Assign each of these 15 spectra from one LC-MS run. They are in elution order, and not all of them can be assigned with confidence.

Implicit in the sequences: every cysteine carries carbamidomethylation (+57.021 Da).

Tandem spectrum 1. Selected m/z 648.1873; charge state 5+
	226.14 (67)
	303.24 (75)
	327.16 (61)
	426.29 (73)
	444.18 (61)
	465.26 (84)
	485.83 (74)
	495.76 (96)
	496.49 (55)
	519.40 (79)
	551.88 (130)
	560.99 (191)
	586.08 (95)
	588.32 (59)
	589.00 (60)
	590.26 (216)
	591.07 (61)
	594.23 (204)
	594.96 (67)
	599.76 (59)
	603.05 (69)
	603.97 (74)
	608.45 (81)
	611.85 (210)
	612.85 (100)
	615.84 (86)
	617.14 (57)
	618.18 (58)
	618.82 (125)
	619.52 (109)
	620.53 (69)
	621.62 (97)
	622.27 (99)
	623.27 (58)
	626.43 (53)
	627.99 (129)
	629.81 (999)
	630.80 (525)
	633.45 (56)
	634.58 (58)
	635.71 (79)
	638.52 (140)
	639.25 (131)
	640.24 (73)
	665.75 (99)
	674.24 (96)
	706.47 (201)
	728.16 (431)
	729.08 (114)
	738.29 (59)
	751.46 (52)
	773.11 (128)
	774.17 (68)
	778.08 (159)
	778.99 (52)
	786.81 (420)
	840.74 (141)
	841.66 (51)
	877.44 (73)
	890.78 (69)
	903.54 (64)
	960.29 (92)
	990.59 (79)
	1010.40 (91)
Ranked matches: {"AAAAKPAAPKPAAAKPAAPQPAAPKPAAPKPGPKK isolated at M+3": "90%"}
Annotation:
y7	751.46
y10 +PAA	990.59
y15^2	728.16
y17^2 +PQ	840.74
y17^3	560.99
y20^2 +PAA	960.29
y25^3	786.81
b10	877.44
b18^2	778.08
b20^2 +PQ	890.78
b23^2 +PAA	1010.40
y10^2 or b17^3	495.76
b20^3 or b14^2	594.23
y12^2 or y19^3	608.45

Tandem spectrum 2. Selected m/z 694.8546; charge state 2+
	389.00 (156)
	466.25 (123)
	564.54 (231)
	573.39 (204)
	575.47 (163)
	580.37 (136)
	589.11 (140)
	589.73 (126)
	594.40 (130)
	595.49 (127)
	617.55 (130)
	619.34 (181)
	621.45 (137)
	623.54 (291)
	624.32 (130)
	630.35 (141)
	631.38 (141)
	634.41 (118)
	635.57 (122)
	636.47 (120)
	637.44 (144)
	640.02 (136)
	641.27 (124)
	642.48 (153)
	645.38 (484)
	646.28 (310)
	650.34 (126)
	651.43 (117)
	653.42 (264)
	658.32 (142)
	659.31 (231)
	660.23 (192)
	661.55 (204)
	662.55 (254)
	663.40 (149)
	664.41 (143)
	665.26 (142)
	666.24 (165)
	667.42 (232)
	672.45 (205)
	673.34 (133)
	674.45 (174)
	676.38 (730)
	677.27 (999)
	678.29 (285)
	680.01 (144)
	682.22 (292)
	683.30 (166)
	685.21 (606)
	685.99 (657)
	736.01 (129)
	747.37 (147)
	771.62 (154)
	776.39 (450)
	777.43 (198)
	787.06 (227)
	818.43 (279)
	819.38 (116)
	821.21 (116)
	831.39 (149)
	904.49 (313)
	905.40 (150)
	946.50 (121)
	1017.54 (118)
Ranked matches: {"LEQAQAQMEALR isolated at M+1": "99%"}
Annotation:
y5	619.34
y6 +Q	747.37
y7 +A	818.43
y8 +Q	946.50
y9 +A	1017.54
precursor-H2O^2	685.21
y7 M+1	819.38

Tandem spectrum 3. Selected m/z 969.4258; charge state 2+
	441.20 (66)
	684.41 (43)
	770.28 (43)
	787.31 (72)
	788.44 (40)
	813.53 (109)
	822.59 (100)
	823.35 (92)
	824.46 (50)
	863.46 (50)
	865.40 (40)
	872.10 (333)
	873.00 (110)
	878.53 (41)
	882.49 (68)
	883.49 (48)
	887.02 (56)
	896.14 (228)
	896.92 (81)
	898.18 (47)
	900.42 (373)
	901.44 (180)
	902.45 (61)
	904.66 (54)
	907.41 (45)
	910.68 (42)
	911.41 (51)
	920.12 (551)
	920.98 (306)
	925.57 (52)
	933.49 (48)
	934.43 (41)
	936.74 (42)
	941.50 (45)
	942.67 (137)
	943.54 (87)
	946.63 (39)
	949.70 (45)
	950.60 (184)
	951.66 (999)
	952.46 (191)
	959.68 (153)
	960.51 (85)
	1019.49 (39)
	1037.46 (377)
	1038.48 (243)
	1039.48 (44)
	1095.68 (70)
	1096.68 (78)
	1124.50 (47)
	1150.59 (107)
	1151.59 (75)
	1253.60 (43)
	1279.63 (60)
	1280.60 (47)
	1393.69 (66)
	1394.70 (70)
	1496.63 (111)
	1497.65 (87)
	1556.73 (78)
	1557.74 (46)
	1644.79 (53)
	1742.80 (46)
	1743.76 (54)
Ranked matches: {"GHGEYNEIHSEQDFFK isolated at M+1": "80%", "GHGEYN[+0.9840]EIHSEQDFFK": "15%"}
The 1 Da shift has two readings: isotope or deamidation.
Annotation, taking the likeliest candidate:
y3 +FFK	441.20
y5 +QD	684.41
y6 +E	813.53
y8 +HS	1037.46
y9 +I	1150.59
y10 +E	1279.63
y11 +N	1393.69
y12 +Y	1556.73
y14 +GE	1742.80
y14^2	872.10
b7	787.31
b10 +IHS	1124.50
b11 +E	1253.60
b13 +QD	1496.63
b14^2 +F	822.59
b15^2 +F	896.14
b7-NH3	770.28
y7 or b8	900.42
precursor-H2O^2	959.68
b7 M+1	788.44
y8 M+1	1038.48
y9 M+1	1151.59
y10 M+1	1280.60
y11 M+1	1394.70
b13 M+1	1497.65
y12 M+1	1557.74
y14 M+1	1743.76

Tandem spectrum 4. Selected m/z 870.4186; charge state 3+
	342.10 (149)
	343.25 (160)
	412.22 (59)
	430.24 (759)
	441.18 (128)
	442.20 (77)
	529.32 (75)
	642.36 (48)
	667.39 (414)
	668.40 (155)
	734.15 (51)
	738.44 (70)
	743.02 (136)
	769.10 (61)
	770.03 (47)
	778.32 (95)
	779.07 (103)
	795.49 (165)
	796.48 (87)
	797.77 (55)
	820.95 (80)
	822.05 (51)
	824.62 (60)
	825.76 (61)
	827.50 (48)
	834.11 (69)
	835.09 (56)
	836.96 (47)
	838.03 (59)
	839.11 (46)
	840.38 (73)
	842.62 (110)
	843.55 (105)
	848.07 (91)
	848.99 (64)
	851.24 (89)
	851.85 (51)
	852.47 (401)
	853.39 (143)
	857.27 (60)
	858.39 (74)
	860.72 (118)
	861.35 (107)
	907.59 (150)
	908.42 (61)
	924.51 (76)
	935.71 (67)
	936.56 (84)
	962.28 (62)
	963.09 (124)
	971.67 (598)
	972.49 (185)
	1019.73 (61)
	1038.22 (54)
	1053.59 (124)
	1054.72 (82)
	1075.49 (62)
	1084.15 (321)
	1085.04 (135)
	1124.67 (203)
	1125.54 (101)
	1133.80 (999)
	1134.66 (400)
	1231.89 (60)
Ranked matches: {"RQQADGAEQADAGWAEEGAPGAVPVK isolated at M+1": "90%"}
Annotation:
y3 +PVK	343.25
y7	667.39
y8 +A	738.44
y9 +G	795.49
y10 +E	924.51
y11 +E	1053.59
b14^2	743.02
b15^2 +A	778.32
b17^2 +EE	907.59
b19^2 +GA	971.67
b22^2 +PGA	1084.15
b23^2 +V	1133.80
y12 or b23-H2O^2	1124.67
y7 M+1	668.40
y9 M+1	796.48
y11 M+1	1054.72

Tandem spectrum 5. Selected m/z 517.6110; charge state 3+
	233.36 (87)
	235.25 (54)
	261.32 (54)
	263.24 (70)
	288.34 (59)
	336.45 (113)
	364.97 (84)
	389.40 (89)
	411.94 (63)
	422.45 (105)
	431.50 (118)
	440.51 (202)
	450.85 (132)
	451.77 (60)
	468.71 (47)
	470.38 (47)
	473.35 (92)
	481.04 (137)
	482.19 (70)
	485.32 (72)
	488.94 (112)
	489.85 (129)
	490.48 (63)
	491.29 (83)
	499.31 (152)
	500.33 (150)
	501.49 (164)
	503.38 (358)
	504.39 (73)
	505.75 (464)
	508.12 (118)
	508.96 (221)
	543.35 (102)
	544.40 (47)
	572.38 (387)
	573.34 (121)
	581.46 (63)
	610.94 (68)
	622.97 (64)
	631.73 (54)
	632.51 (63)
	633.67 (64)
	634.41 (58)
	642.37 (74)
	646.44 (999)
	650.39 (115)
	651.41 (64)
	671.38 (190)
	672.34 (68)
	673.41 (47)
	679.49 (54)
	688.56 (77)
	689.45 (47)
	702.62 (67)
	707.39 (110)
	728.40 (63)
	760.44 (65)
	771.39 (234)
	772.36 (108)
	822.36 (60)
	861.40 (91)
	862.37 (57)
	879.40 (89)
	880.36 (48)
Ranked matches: {"KCLAVVGDGFNTIR isolated at M+1": "99%"}
Annotation:
y2 +IR	288.34
y3 +T	389.40
y4 +N	503.38
y5 +F	650.39
y6 +G	707.39
y7 +D	822.36
y7^2	411.94
y8 +G	879.40
y8^2	440.51
y9^2 +V	489.85
b4	473.35
b5 +V	572.38
b6 +V	671.38
b6^2	336.45
b7 +G	728.40
b7^2	364.97
b8^2 +D	422.45
b9^2 +G	450.85
b11^2 +FN	581.46
b13^2 +TI	688.56
y4-H2O	485.32
y4 M+1	504.39
b5 M+1	573.34
y5 M+1	651.41
b6 M+1	672.34
y8 M+1	880.36

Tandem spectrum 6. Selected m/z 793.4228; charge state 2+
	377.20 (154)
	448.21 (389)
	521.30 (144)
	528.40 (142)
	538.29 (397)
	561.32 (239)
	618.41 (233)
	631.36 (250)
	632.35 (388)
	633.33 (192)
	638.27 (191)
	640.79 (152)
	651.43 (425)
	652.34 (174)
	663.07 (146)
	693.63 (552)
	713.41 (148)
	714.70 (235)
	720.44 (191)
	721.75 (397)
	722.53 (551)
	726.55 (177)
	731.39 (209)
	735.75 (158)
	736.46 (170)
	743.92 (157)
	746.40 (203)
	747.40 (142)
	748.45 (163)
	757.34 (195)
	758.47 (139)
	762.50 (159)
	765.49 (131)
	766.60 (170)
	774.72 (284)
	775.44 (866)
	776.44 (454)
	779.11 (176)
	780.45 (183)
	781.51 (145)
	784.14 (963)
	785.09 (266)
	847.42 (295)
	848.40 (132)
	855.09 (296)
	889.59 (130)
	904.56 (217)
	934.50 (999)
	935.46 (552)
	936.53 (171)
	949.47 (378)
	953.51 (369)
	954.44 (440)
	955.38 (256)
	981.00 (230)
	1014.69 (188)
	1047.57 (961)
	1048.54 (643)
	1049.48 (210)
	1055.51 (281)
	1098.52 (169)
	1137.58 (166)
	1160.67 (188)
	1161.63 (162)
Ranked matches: {"AAGPQILSTNAIASDR isolated at M+1": "99%"}
Annotation:
y3 +SDR	377.20
y4 +A	448.21
y5 +I	561.32
y6 +A	632.35
y7 +N	746.40
y8 +T	847.42
y9 +S	934.50
y10 +L	1047.57
y11 +I	1160.67
y13^2 +PQ	693.63
y14^2 +G	721.75
b6	538.29
b7 +L	651.43
b10 +STN	953.51
b12 +AI	1137.58
b6-NH3	521.30
b8-H2O	720.44
precursor-H2O^2	784.14
b7 M+1	652.34
y8 M+1	848.40
y9 M+1	935.46
y10 M+1	1048.54
y11 M+1	1161.63

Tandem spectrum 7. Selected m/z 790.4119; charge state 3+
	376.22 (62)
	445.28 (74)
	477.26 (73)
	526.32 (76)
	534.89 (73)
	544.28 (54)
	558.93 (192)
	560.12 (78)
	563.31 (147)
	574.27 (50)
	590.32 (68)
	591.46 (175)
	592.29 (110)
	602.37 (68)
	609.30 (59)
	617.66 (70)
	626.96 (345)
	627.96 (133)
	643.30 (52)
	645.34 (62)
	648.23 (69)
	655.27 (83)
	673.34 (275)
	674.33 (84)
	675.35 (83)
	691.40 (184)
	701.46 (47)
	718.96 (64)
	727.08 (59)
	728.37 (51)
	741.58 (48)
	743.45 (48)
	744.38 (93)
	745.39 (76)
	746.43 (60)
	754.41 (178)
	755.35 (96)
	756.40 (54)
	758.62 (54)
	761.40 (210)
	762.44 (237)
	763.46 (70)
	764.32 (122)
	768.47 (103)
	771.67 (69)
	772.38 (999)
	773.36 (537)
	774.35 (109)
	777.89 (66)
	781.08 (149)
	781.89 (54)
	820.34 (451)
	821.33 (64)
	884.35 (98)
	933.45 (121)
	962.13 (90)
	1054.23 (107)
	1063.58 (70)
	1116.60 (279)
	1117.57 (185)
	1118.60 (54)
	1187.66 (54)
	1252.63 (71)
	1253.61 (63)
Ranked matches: {"RADSPAAGGVDALAPSSGSVGVAISR isolated at M+1": "90%"}
Annotation:
y6	602.37
y7 +V	701.46
y12	1116.60
y12^2	558.93
y13 +A	1187.66
y16^2 +DAL	744.38
b12^2	534.89
b13^2 +L	591.46
b14 +A	1252.63
b14^2	626.96
b16^2 +PS	718.96
b17^2 +S	762.44
b20^2 +GSV	884.35
b22^2 +GV	962.13
b24^2 +AI	1054.23
y12 M+1	1117.57
b14 M+1	1253.61

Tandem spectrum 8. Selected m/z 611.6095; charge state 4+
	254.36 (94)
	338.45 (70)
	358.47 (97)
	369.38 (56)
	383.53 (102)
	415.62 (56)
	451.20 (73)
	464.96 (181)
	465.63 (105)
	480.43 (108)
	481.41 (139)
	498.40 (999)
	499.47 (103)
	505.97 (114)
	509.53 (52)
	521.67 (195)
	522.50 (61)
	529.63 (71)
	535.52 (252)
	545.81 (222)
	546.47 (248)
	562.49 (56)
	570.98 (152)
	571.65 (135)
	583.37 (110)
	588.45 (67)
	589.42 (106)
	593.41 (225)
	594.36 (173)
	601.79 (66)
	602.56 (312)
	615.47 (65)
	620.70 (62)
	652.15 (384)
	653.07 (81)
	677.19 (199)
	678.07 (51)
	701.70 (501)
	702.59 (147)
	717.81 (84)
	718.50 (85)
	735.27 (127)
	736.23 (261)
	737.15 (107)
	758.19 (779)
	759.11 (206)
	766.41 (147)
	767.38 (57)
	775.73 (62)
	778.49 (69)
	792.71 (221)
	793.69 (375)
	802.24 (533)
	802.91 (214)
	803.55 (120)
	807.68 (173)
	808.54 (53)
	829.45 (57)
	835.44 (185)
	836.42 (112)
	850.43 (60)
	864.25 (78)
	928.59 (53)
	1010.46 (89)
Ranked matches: {"YKKPAQLVLVVLPVKPSDEYR isolated at M+1": "99%"}
Annotation:
y6	766.41
y9^2 +PVK	545.81
y10^2 +L	602.56
y11^2 +V	652.15
y12^2 +V	701.70
y13^2 +L	758.19
y13^3	505.97
y14^2 +V	807.68
y15^2 +L	864.25
b5	588.45
b7 +QL	829.45
b8 +V	928.59
b8^2	464.96
b9^2 +L	521.67
b10^2 +V	570.98
b11^2 +V	620.70
b12^2 +L	677.19
y6 M+1	767.38

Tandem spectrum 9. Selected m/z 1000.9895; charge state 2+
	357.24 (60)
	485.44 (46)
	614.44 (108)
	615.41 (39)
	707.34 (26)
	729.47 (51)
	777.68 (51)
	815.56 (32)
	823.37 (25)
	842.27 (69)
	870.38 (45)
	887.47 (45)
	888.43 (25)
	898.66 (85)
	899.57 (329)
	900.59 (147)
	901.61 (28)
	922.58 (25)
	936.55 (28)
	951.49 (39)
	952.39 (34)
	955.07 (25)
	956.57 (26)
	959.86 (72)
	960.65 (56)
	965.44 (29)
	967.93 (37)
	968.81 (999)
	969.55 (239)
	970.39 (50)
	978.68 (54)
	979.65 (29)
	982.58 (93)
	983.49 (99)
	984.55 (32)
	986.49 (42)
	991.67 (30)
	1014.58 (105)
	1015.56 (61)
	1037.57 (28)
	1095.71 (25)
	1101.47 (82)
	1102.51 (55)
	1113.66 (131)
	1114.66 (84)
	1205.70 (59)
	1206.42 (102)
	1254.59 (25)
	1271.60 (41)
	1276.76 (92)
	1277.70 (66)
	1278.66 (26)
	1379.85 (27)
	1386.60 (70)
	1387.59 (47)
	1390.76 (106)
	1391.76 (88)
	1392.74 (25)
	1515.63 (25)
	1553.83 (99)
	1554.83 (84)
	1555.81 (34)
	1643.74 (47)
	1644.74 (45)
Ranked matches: {"GM[+15.9949]LEYNYVDGLDEKPLK isolated at M+1": "99%"}
Annotation:
y3 +PLK	357.24
y4 +K	485.44
y5 +E	614.44
y6 +D	729.47
y8 +GL	899.57
y9 +D	1014.58
y10 +V	1113.66
y11 +Y	1276.76
y12 +N	1390.76
y13 +Y	1553.83
y15^2 +LE	898.66
b7	887.47
b8 +V	986.49
b9 +D	1101.47
b11 +GL	1271.60
b12 +D	1386.60
b13 +E	1515.63
b14 +K	1643.74
y10-H2O	1095.71
b6-NH3	707.34
b7-NH3	870.38
b8-NH3	969.55
b11-NH3	1254.59
precursor-H2O^2	991.67
y5 M+1	615.41
b7 M+1	888.43
y8 M+1	900.59
b8-NH3 M+1	970.39
y9 M+1	1015.56
b9 M+1	1102.51
y10 M+1	1114.66
y11 M+1	1277.70
b12 M+1	1387.59
y12 M+1	1391.76
y13 M+1	1554.83
b14 M+1	1644.74

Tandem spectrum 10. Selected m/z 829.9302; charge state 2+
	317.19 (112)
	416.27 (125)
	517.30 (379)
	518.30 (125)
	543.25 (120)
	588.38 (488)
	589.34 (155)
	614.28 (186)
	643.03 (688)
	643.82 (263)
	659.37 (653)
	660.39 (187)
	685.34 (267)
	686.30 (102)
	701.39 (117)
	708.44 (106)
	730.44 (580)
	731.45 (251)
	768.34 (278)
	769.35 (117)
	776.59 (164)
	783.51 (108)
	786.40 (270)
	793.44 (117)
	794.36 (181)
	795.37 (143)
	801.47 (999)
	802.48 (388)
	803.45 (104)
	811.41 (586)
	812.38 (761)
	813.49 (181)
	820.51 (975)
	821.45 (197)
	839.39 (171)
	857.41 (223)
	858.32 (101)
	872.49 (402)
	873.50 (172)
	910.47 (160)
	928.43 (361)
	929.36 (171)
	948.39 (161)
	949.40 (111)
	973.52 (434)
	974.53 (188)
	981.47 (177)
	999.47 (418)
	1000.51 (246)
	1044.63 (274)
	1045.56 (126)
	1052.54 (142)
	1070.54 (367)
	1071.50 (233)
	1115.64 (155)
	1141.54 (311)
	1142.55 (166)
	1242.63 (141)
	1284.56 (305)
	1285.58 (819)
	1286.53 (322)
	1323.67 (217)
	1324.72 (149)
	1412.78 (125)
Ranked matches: {"AAAEEAAATAAAAATVAAR isolated at M+1": "99%"}
Annotation:
y3 +AAR	317.19
y4 +V	416.27
y5 +T	517.30
y6 +A	588.38
y7 +A	659.37
y8 +A	730.44
y9 +A	801.47
y10 +A	872.49
y11 +T	973.52
y12 +A	1044.63
y13 +A	1115.64
b6	543.25
b7 +A	614.28
b8 +A	685.34
b9 +T	786.40
b10 +A	857.41
b11 +A	928.43
b12 +A	999.47
b13 +A	1070.54
b14 +A	1141.54
b15 +T	1242.63
b17 +VA	1412.78
b9-H2O	768.34
b10-H2O	839.39
b11-H2O	910.47
b12-H2O	981.47
b13-H2O	1052.54
b16-H2O	1323.67
precursor-H2O^2	820.51
y5 M+1	518.30
y6 M+1	589.34
y7 M+1	660.39
b8 M+1	686.30
y8 M+1	731.45
b9-H2O M+1	769.35
y9 M+1	802.48
b10 M+1	858.32
y10 M+1	873.50
b11 M+1	929.36
y11 M+1	974.53
b12 M+1	1000.51
y12 M+1	1045.56
b13 M+1	1071.50
b14 M+1	1142.55
b16-H2O M+1	1324.72

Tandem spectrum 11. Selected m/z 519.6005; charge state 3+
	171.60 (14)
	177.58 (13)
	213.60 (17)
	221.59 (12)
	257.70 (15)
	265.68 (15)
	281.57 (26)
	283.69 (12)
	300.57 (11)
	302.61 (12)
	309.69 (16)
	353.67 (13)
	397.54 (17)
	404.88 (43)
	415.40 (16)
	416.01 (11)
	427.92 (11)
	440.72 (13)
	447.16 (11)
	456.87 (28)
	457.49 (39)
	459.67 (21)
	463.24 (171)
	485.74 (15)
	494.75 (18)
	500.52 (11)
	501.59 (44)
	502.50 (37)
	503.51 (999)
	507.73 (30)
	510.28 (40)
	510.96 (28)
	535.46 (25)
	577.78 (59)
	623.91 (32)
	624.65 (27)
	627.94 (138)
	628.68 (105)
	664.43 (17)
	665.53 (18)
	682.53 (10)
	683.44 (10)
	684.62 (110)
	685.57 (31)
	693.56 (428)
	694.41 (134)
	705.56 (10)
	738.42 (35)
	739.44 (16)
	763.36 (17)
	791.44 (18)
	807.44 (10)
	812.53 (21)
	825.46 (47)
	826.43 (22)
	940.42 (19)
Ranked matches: {"GLMTDFKVEGSFPK isolated at M+1": "99%"}
Annotation:
y5	535.46
y11^2	627.94
y12^2 +M	693.56
y12-H2O^2	684.62

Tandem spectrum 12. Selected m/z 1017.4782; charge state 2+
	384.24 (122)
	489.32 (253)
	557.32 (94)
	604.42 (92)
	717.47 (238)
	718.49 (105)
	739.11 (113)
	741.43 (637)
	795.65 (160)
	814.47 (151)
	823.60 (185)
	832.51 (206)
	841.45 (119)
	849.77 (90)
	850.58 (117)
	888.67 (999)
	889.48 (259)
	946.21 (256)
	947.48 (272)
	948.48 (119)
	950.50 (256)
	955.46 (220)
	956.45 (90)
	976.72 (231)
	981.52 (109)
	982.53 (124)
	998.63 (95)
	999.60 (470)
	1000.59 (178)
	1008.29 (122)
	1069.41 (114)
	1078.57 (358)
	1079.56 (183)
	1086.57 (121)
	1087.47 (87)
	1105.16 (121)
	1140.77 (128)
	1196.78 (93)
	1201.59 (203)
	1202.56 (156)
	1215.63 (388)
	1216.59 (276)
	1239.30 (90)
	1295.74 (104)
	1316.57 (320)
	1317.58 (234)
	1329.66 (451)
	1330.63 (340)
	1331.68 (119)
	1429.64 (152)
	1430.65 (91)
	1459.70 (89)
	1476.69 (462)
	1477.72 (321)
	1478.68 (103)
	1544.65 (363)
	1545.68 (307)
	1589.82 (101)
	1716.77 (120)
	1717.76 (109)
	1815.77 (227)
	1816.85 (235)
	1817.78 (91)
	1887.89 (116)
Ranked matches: {"AADWLFNHMDDLDTAVAK isolated at M+1": "99%"}
Annotation:
y5	489.32
y6 +D	604.42
y7 +L	717.47
y8 +D	832.51
y9 +D	947.48
y10 +M	1078.57
y11 +H	1215.63
y12 +N	1329.66
y13 +F	1476.69
y13^2	739.11
y14 +L	1589.82
y14^2	795.65
y15^2 +W	888.67
y16^2 +D	946.21
y17^2 +A	981.52
b5	557.32
b8 +FNH	955.46
b9 +M	1086.57
b10 +D	1201.59
b11 +D	1316.57
b12 +L	1429.64
b13 +D	1544.65
b14^2 +T	823.60
b15 +A	1716.77
b16 +V	1815.77
y8-H2O	814.47
y13-NH3	1459.70
b9-NH3	1069.41
precursor-H2O^2	1008.29
y7 M+1	718.49
y9 M+1	948.48
b8 M+1	956.45
y10 M+1	1079.56
b9 M+1	1087.47
b10 M+1	1202.56
y11 M+1	1216.59
b11 M+1	1317.58
y12 M+1	1330.63
b12 M+1	1430.65
y13 M+1	1477.72
b13 M+1	1545.68
b15 M+1	1717.76
b16 M+1	1816.85

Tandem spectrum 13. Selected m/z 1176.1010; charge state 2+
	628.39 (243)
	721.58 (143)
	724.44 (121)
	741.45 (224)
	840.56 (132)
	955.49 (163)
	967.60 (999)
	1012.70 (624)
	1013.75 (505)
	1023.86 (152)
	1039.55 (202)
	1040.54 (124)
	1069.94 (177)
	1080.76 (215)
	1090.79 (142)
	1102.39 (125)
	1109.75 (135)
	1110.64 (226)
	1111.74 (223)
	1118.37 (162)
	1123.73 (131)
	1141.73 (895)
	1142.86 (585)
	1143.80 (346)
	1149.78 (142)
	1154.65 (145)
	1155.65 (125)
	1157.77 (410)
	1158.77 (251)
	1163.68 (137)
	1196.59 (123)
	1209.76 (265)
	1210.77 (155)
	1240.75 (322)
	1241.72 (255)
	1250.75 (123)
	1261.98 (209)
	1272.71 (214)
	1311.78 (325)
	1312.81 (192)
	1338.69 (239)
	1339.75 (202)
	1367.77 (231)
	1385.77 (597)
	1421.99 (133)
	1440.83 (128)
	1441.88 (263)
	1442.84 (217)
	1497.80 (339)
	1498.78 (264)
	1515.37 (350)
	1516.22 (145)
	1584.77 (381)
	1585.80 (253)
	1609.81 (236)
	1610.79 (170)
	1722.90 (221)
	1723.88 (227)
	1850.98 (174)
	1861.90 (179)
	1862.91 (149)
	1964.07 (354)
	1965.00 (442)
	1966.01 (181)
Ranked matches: {"VLIYGGYSGEAVEGDVLQIDPR isolated at M+1": "99%"}
Annotation:
y5	628.39
y6 +L	741.45
y7 +V	840.56
y8 +D	955.49
y9 +G	1012.70
y10 +E	1141.73
y11 +V	1240.75
y12 +A	1311.78
y13 +E	1440.83
y14 +G	1497.80
y15 +S	1584.77
y18 +GGY	1861.90
b10	1039.55
b11 +A	1110.64
b12 +V	1209.76
b13 +E	1338.69
b16 +GDV	1609.81
b17 +L	1722.90
b18 +Q	1850.98
b19 +I	1964.07
y6-NH3	724.44
y10-H2O	1123.73
a14	1367.77
y9 M+1	1013.75
b10 M+1	1040.54
y10 M+1	1142.86
b12 M+1	1210.77
y11 M+1	1241.72
y12 M+1	1312.81
b13 M+1	1339.75
y14 M+1	1498.78
y15 M+1	1585.80
b16 M+1	1610.79
b17 M+1	1723.88
y18 M+1	1862.91
b19 M+1	1965.00

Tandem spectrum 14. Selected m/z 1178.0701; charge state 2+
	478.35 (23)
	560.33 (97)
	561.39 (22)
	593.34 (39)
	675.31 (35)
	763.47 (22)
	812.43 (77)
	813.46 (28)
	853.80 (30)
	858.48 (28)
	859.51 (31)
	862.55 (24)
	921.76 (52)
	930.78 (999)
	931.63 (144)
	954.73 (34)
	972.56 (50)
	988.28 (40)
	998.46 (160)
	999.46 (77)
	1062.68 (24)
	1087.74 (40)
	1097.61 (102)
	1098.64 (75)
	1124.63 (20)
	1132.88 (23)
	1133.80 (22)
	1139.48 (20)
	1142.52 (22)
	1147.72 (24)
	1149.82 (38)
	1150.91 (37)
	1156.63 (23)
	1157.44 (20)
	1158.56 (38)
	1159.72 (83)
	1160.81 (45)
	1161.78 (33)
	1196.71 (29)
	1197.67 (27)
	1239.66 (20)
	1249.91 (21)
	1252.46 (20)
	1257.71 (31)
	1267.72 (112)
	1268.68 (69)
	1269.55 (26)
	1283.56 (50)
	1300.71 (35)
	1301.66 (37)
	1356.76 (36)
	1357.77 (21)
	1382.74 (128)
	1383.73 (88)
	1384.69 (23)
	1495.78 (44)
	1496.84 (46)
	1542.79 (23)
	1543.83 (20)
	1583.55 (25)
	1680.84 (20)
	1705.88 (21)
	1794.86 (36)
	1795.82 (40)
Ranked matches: {"SYEDPGPLIDAVVWHDGAAWR isolated at M+1": "99%"}
Annotation:
y5	560.33
y6 +D	675.31
y7 +H	812.43
y8 +W	998.46
y9 +V	1097.61
y10 +V	1196.71
y11 +A	1267.72
y12 +D	1382.74
y13 +I	1495.78
y15 +PL	1705.88
y17^2 +PG	930.78
b8	859.51
b9 +I	972.56
b11 +DA	1158.56
b12 +V	1257.71
b13 +V	1356.76
b14 +W	1542.79
b16 +HD	1794.86
b12-H2O	1239.66
y5 M+1	561.39
y7 M+1	813.46
y8 M+1	999.46
y9 M+1	1098.64
y10 M+1	1197.67
y11 M+1	1268.68
b13 M+1	1357.77
y12 M+1	1383.73
y13 M+1	1496.84
b14 M+1	1543.83
b16 M+1	1795.82

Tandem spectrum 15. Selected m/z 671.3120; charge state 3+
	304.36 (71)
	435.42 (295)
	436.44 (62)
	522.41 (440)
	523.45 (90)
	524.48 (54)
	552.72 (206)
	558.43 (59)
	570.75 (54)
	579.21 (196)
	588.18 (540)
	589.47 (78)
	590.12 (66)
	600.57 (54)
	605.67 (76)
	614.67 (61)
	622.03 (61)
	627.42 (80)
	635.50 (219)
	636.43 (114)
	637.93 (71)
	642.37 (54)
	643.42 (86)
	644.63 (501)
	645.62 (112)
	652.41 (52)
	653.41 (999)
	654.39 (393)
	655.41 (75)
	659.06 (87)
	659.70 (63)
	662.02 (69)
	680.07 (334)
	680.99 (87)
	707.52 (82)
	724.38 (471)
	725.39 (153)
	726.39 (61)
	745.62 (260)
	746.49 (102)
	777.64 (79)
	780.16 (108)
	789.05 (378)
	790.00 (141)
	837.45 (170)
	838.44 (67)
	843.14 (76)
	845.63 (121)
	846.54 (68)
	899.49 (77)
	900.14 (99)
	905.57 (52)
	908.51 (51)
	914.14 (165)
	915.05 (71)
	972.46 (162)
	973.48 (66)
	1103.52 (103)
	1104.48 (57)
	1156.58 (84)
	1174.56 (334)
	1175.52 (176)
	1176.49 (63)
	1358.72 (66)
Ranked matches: {"ALTEDEELAMAIAMSMER isolated at M+1": "99%"}
Annotation:
y2 +ER	304.36
y3 +M	435.42
y4 +S	522.41
y5 +M	653.41
y6 +A	724.38
y7 +I	837.45
y8 +A	908.51
y16^2	914.14
b9	972.46
b10 +M	1103.52
b10^2	552.72
b11 +A	1174.56
b11^2	588.18
b12^2 +I	644.63
b13 +A	1358.72
b13^2	680.07
b14^2 +M	745.62
b15^2 +S	789.05
b11-H2O	1156.58
b12-H2O^2	635.50
b15-H2O^2	780.16
b16-H2O^2	845.63
y3 M+1	436.44
y4 M+1	523.45
y5 M+1	654.39
y6 M+1	725.39
y7 M+1	838.44
b9 M+1	973.48
b10 M+1	1104.48
b11 M+1	1175.52

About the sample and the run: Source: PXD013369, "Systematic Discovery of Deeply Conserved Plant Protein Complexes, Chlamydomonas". The biological material was derived from Chlamydomonas reinhardtii. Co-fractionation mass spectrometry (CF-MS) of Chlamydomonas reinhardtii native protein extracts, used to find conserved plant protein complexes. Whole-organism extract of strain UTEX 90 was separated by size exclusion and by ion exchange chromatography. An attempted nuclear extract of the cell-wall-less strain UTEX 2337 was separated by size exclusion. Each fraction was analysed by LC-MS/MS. Conditions of this sample: run type: fraction series; material: whole cells; fraction: 50. Enzyme used for proteolysis: trypsin. The technique used to fragment the peptides was CID. The fragment scans are low resolution (about ±0.5 m/z).